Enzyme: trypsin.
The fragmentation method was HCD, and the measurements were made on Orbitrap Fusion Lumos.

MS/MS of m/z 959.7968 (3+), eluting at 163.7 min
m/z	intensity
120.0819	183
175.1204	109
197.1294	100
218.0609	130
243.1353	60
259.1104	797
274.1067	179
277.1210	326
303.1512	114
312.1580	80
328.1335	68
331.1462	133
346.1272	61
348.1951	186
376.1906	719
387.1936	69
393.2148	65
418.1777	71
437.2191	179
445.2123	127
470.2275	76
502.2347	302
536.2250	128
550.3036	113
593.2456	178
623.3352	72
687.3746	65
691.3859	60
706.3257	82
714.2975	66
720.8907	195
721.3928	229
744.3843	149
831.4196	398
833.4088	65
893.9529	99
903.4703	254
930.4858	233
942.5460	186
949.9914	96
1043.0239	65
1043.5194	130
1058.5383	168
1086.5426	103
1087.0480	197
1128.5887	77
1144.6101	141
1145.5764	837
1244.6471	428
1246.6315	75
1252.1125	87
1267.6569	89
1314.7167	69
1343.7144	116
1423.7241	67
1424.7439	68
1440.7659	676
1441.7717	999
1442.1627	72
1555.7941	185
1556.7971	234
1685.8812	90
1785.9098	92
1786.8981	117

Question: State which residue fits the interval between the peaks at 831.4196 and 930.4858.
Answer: Between the peaks lies a gap of 99.0662, matching valine (V), for which the residue mass is 99.0684.

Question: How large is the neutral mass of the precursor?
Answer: Computed: 2876.369 Da. Method: (m/z − 1.00728) × 3.

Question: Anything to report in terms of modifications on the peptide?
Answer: The answer is yes: acetylation on the N-terminus and carbamidomethylation on C4.

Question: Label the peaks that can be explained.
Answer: y1 +R at 175.12; y3 +FD at 437.22; y4 +I at 550.30; y6 +GH at 744.38; y7 +S at 831.42; y8 +V at 930.49; y9 +Q at 1058.54; y10 +S at 1145.58; y11 +V at 1244.65; y12 +V at 1343.71; y13 +P at 1440.77; y13²⁺ at 720.89; y14 +D at 1555.79; y16 +TE at 1785.91; y17²⁺ +L at 949.99; y19²⁺ +GE at 1043.02; y20²⁺ +S at 1086.54; b2 +(+42.01)-SF at 277.12; b3 +V at 376.19; b4 +C(+57.02) at 536.23; b5 +G at 593.25; b6 +I at 706.33; y13-NH3 at 1423.72; b2-H2O at 259.11; a3 at 348.20; PV internal at 197.13; C(+57.02)G internal at 218.06; EL internal at 243.14; SGE internal at 274.11; DPV internal at 312.16; C(+57.02)GI internal at 331.15; TED internal at 346.13; ISGE internal at 387.19; C(+57.02)GIS internal at 418.18; immonium F at 120.08; y13²⁺ 13C at 721.39; y19²⁺ 13C at 1043.52; y20²⁺ 13C at 1087.05; y13 13C at 1441.77; y14 13C at 1556.80; y16 13C at 1786.90

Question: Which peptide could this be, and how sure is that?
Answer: (+42.01)-SFVC(+57.02)GISGELTEDPVVSQVSGHIFDR
Estimated confidence: almost certain

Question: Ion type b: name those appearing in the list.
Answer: b2, b3, b4, b5 and b6.